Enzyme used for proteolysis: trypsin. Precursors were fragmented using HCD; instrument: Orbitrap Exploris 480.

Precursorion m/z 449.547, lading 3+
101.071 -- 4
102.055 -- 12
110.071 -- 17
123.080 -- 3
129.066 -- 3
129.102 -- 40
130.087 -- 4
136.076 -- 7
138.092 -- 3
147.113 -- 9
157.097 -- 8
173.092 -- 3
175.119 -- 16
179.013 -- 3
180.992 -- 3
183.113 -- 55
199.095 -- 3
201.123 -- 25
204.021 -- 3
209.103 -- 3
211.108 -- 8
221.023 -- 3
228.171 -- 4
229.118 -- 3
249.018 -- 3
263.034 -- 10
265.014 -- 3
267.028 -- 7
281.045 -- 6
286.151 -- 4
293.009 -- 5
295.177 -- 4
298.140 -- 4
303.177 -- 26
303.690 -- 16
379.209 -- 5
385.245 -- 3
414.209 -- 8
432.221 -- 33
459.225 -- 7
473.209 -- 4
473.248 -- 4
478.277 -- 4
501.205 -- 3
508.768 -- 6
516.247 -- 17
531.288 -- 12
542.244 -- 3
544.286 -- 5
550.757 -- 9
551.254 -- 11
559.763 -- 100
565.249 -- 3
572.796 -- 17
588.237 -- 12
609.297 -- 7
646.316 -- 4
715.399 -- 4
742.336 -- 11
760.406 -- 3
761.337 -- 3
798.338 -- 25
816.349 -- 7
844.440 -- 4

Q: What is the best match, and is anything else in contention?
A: EVSNRDDVEQR, near certain

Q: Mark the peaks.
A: imm(Q) 101.071; a1 102.055; y1 175.119; a2 201.123; b2-H2O 211.108; b2 229.118; y2-NH3 286.151; b3-H2O 298.140; y2 303.177; y3-H2O 414.209; y3 432.221; y7++ 459.225; SNRD internal 473.209; NRDD internal 501.205; y8++ 516.247; y4 531.288; y9-H2O++ 550.757; y9-NH3++ 551.254; y9++ 559.763; y10++ 609.297; y5 646.316; y6 761.337; b7-H2O 798.338; b7 816.349

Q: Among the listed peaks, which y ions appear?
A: y1, y2, y3, y4, y5, y6, y7, y8, y9 and y10.